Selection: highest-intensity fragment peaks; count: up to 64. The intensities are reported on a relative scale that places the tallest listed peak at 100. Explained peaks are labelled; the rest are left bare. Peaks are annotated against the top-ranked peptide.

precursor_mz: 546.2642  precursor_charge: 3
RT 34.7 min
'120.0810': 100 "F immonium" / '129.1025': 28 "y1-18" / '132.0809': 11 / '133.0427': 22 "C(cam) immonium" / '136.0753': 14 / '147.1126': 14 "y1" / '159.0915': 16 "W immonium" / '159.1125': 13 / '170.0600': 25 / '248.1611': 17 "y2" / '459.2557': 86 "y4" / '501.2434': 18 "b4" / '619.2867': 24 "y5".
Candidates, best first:
  WKGEIQEFC(cam)PNTK 90%
Modified residues: carbamidomethylation on C9; Molecular formula: C73H109N19O22S; Explained intensity: 84%; Cleavages seen: 5 of 12; Protein's organism: Homo sapiens; Observed mass: 1635.771 Da

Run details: The sample derives from Homo sapiens. Sample conditions: extract: immunoprecipitation of PFN1. The proteins were cleaved with trypsin. Instrument = Q Exactive; fragmentation = HCD.